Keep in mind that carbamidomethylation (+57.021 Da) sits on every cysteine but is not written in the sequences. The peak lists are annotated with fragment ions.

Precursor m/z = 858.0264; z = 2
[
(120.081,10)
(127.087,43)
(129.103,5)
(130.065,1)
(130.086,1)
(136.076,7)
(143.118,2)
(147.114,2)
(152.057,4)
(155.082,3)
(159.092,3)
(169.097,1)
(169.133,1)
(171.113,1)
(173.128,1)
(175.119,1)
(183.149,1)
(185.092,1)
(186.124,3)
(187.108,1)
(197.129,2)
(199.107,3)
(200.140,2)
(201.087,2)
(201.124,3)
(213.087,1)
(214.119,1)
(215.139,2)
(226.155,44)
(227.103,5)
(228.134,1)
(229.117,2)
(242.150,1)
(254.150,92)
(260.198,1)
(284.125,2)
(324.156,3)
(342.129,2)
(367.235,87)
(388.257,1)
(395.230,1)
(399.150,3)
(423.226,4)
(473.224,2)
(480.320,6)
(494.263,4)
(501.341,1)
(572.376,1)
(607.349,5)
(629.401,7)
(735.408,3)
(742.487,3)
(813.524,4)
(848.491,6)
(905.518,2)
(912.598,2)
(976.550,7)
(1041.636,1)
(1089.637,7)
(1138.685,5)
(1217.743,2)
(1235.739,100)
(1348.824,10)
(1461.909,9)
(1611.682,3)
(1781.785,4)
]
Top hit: unknown

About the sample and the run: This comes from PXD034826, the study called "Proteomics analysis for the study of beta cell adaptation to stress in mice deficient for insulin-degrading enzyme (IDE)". Material from Mus musculus was analysed. Conditions of this sample: strain: NOD; material: pancreatic islets. The peptides result from digestion with trypsin. The mass spectrometer was timsTOF. Fragment m/z values are singly charged equivalents where a charge could be assigned, and as recorded otherwise.